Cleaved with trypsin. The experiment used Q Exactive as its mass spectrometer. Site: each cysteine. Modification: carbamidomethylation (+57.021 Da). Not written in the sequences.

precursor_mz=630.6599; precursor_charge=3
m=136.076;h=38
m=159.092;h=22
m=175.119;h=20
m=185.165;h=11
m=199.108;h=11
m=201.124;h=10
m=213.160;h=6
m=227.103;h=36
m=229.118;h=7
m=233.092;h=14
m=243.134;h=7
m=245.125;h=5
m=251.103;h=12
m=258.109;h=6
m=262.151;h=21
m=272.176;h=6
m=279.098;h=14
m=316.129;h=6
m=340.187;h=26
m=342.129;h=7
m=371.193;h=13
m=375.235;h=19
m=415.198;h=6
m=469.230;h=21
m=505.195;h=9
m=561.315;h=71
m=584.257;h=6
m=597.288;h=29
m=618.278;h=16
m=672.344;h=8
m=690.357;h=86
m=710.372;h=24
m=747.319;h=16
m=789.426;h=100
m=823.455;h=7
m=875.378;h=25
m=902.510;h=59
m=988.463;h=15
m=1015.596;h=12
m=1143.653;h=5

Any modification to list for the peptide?
Modifications to report: none.

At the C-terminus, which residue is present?
R, arginine.

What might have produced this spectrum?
{"YDPELEQILVEWISR": "confident"}

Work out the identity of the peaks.
789.43: y6
690.36: y5
561.32: y4
902.51: y7
136.08: imm Y
227.10: internal PE
597.29: internal PELEQ
340.19: internal PEL
875.38: b7
710.37: internal PELEQI
159.09: imm W
262.15: y2
469.23: internal PELE
175.12: y1
375.24: y3
747.32: b6
618.28: b5
988.46: b8
279.10: b2
371.19: internal LEQ
1015.60: y8
251.10: a2
185.17: internal LV-CO
199.11: internal PE-CO
201.12: internal IS
505.20: b4
672.34: y5-H2O
243.13: internal EL
342.13: internal DPE
229.12: internal VE
258.11: internal EQ
213.16: internal LV
415.20: internal VEW
316.13: internal EW
1143.65: y9
245.13: y2-NH3

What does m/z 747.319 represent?
m/z 747.319 corresponds to b6, i.e. the first 6 residues (YDPELE), charge 1+.

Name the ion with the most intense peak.
The peak at m/z 789.426 belongs to y6, i.e. the last 6 residues (VEWISR), charge 1+.

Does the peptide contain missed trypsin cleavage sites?
Zero missed sites.